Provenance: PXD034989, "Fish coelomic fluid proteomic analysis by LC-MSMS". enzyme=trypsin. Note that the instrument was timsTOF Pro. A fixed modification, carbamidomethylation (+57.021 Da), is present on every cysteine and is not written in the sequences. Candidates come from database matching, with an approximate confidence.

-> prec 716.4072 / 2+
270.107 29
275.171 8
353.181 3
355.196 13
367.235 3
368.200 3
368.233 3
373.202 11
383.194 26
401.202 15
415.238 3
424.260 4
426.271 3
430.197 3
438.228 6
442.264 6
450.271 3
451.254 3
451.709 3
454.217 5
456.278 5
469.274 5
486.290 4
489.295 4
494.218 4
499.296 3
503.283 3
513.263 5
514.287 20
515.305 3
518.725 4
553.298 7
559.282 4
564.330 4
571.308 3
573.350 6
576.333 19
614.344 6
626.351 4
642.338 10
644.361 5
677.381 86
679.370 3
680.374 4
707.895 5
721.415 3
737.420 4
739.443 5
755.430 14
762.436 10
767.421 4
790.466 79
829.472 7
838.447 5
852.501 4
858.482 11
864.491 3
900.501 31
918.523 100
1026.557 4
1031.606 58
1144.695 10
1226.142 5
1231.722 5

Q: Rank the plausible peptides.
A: AESLLQITSTLAGK
Probability correct: 0.99
Next best: none

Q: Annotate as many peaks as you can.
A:
270.11: b3-H2O
275.17: y3
383.19: b4-H2O
401.20: b4
442.26: internal-SLLQ
451.25: y9-NH3^2+
456.28: internal-LQIT
486.29: a5
514.29: b5
576.33: y6
642.34: b6
677.38: y7
707.90: precursor-NH3^2+
737.42: b7-H2O
755.43: b7
790.47: y8
918.52: y9
1031.61: y10
1144.70: y11
1231.72: y12

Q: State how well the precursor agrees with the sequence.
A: theoretical_mz=716.4063; error=+1.2 ppm.

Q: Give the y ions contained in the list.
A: y3, y6, y7, y8, y9, y10, y11 and y12.

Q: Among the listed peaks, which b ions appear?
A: b4, b5, b6 and b7.